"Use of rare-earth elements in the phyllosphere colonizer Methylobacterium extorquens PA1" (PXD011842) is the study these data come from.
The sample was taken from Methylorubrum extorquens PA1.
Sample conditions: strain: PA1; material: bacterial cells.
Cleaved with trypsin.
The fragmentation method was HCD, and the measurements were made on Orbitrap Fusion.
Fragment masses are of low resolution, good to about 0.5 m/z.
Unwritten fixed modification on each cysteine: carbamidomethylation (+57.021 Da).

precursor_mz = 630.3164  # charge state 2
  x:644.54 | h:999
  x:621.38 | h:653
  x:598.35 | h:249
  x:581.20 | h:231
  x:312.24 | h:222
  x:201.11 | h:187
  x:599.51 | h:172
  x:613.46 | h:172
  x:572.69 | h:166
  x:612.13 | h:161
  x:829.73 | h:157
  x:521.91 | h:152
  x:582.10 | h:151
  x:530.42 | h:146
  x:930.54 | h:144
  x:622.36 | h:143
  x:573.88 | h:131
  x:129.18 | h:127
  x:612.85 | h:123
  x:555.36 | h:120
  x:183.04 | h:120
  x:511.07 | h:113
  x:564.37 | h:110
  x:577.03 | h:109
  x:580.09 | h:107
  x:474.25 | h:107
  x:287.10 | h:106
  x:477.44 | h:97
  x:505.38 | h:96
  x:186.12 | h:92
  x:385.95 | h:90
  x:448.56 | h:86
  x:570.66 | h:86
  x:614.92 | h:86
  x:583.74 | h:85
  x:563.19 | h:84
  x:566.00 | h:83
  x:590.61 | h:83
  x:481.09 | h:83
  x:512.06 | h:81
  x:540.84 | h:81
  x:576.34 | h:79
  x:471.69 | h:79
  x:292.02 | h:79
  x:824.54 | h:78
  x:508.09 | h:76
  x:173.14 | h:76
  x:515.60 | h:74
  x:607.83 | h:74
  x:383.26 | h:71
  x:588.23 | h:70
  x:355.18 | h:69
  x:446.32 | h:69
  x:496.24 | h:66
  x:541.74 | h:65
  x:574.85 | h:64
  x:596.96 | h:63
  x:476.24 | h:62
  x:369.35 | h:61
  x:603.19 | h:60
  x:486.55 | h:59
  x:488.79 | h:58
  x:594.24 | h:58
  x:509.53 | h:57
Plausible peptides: {"VTETGQPATAER": 0.99}
Elemental formula: C51H86N16O21
Theoretical neutral mass: 1258.6153 Da
Error: +2.3 ppm
Bond coverage: 5 of 11
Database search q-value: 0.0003
Neutral mass: 1258.618 Da
Order not fixed by the main ion series: V1-T2, G5-Q6, P7-A8, T9-R12
Interpreted peaks: {"644.54": "y6", "621.38": "precursor-H2O²⁺", "598.35": "b6-H2O", "312.24": "b3-H2O", "201.11": "b2", "829.73": "y8", "530.42": "y10²⁺ or y5-NH3", "930.54": "y9", "173.14": "a2", "476.24": "y4"}